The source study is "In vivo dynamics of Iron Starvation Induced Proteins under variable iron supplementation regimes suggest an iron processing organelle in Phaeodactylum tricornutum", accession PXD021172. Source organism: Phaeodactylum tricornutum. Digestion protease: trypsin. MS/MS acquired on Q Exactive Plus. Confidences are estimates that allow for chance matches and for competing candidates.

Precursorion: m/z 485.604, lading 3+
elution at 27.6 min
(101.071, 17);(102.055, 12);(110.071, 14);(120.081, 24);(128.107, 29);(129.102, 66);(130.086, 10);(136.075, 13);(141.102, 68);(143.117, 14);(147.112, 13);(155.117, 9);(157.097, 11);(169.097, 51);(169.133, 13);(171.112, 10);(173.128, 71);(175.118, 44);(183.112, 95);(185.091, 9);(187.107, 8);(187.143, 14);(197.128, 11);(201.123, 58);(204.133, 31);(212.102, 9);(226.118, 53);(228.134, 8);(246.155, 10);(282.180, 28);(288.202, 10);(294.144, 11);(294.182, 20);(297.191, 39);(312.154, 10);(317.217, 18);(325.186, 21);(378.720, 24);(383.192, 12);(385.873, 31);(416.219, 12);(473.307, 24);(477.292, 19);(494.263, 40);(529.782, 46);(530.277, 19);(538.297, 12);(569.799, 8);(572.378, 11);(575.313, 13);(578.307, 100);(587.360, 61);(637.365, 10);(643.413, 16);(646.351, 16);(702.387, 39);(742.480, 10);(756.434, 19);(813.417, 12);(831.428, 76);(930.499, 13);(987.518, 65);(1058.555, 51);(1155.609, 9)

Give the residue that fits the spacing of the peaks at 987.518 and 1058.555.
The separation is 71.037, consistent with alanine (A) at residue mass 71.037.

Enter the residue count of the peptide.
14 residues long.

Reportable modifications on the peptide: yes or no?
No, nothing to report.

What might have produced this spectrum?
* VTVPAGVEDGNKLR: 0.99

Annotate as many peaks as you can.
E immonium 102.055; GV-CO internal 129.102; PA-CO internal 141.102; GV internal 157.097; PA internal 169.097; VP-CO internal 169.133; a2 173.128; y1 175.118; b2-H2O 183.112; VP internal 197.128; b2 201.123; PAG internal 226.118; AGV internal 228.134; b3-H2O 282.180; y2 288.202; y5^2 294.182; VPAG internal 325.186; y11^3 385.873; y7^2 416.219; y9^2 494.263; y10^2 529.782; y11-NH3^2 569.799; y11^2 578.307; y5 587.360; y6 702.387; y7-H2O 813.417; y7 831.428; y8 930.499; y9 987.518; y10 1058.555; y11 1155.609